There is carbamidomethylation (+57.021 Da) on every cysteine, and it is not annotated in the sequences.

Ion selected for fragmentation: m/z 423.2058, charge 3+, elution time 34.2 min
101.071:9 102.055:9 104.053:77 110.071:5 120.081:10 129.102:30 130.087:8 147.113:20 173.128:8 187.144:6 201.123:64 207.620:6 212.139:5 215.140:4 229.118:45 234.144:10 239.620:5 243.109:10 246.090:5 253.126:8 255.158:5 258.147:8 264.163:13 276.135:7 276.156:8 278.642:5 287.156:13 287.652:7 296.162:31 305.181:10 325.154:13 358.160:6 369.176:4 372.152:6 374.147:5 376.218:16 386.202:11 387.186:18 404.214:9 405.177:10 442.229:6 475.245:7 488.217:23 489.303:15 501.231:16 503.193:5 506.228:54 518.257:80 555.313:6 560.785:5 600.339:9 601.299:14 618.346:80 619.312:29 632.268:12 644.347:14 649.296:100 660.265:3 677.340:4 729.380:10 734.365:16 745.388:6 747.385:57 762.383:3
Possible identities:
* M(ox)KETIMNQEK (near certain)
Modifications: oxidation on M1 | Chemical formula: C51H90N14O19S2 | Precursor mass error: +0.6 ppm | Share of listed intensity explained: 56% | Bond coverage: 9 of 9 | Protein: Transcription factor BTF3 (BTF3, P20290) | Residues: 45-54 | Protein's organism: Homo sapiens | Observed mass: 1266.596 Da | Stretches of unproven order: none
Ion assignments:
101.071 9 immonium Q
102.055 9 immonium E
104.053 77 immonium M
110.071 5 none
120.081 10 none
129.102 30 y_1-H2O
130.087 8 y_1-NH3
147.113 20 y_1
173.128 8 none
187.144 6 int(TI-CO)
201.123 64 none
207.620 6 none
212.139 5 b_2-CH4SO
215.140 4 int(TI)
229.118 45 none
234.144 10 none
239.620 5 none
243.109 10 int(NQ)
246.090 5 int(MN)
253.126 8 none
255.158 5 none
258.147 8 y_2-H2O
264.163 13 none
276.135 7 b_2
276.156 8 y_2
278.642 5 none
287.156 13 none
287.652 7 none
296.162 31 none
305.181 10 none
325.154 13 y_5 2+
358.160 6 none
369.176 4 none
372.152 6 int(NQE)
374.147 5 int(MNQ)
376.218 16 none
386.202 11 y_3-H2O
387.186 18 y_3-NH3
404.214 9 y_3
405.177 10 b_3
442.229 6 b_4-CH4SO
475.245 7 none
488.217 23 b_4-H2O
489.303 15 none
501.231 16 y_4-NH3
503.193 5 int(MNQE)
506.228 54 b_4
518.257 80 y_4
555.313 6 b_5-CH4SO
560.785 5 y_9 2+
600.339 9 none
601.299 14 b_5-H2O
618.346 80 none
619.312 29 b_5
632.268 12 y_5-NH3
644.347 14 none
649.296 100 y_5
660.265 3 none
677.340 4 none
729.380 10 none
734.365 16 none
745.388 6 none
747.385 57 none
762.383 3 y_6

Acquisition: Species of origin: Homo sapiens. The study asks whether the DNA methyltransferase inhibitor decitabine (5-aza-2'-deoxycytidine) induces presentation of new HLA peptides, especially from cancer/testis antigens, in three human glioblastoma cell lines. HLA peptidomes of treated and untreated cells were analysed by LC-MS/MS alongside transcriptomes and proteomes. Experimental condition: material: glioblastoma cell line cells. Fragmentation method: HCD.